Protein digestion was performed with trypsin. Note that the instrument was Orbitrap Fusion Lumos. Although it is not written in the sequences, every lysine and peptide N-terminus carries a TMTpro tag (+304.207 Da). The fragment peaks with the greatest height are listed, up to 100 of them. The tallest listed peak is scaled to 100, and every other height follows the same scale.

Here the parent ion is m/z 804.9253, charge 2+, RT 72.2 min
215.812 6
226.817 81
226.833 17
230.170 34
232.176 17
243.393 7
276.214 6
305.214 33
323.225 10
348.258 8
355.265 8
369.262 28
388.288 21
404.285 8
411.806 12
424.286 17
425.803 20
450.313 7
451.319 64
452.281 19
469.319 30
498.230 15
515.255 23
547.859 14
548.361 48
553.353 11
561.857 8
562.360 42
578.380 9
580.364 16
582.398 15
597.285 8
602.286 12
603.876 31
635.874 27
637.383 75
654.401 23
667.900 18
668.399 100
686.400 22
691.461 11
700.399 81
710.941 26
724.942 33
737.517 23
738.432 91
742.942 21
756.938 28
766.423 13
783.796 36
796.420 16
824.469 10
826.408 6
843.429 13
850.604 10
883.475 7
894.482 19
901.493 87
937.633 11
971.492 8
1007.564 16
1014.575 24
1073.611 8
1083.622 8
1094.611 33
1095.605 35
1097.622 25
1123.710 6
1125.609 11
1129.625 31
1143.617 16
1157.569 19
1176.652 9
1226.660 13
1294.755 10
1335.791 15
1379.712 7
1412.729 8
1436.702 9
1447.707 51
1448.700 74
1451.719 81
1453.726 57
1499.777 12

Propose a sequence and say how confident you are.
1) FWQQLSPQDR | 99%

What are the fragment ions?
305.214 cleaved tag
424.286 a1
452.281 b1
498.230 y4-NH3
515.255 y4
602.286 y5
738.432 a3
766.423 b3
796.420 precursor-NH3²⁺
826.408 y7-NH3
843.429 y7
894.482 b4
971.492 y8
1007.564 b5
1094.611 b6
1157.569 y9
Looks chimeric with: KISWM[+15.9949]EIYTGEK, charge 3, m/z 805.12; its peaks: y1 451.319, y2 580.364, y3 637.383, b2 850.604, y5 901.493, b3 937.633, y6 1014.575, b4 1123.710, y7 1143.617